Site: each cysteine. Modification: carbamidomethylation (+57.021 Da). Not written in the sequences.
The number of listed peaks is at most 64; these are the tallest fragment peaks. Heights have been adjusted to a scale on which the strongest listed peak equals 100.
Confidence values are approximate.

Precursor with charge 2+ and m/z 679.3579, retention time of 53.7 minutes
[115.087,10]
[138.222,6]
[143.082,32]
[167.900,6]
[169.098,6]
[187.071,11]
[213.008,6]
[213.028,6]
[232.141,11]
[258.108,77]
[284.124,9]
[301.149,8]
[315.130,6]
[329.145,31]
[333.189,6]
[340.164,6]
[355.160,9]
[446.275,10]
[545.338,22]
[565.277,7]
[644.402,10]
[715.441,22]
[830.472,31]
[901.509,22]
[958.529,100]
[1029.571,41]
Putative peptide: AADAAGADAVVLTGR
Probability correct: 99%
Elemental formula: C56H96N18O21; Calculated monoisotopic mass: 1356.6997 Da; Mass error: +1.1 ppm; Cleavages seen: 12 of 14; Neutral mass: 1356.701 Da
Interpreted peaks:
[115.087,10] a2+
[138.222,6] n/a
[143.082,32] b2+
[167.900,6] n/a
[169.098,6] n/a
[187.071,11] int AD
[213.008,6] n/a
[213.028,6] n/a
[232.141,11] y2+
[258.108,77] b3+
[284.124,9] n/a
[301.149,8] a4+
[315.130,6] int DAAG
[329.145,31] b4+
[333.189,6] y3+
[340.164,6] n/a
[355.160,9] n/a
[446.275,10] y4+
[545.338,22] y5+
[565.277,7] n/a
[644.402,10] y6+
[715.441,22] y7+
[830.472,31] y8+
[901.509,22] y9+
[958.529,100] y10+
[1029.571,41] y11+

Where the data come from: Species sampled: Microbacterium sp. Sample details: strain: Viu2A. Proteins were digested with trypsin. Spectrometer: Q Exactive HF.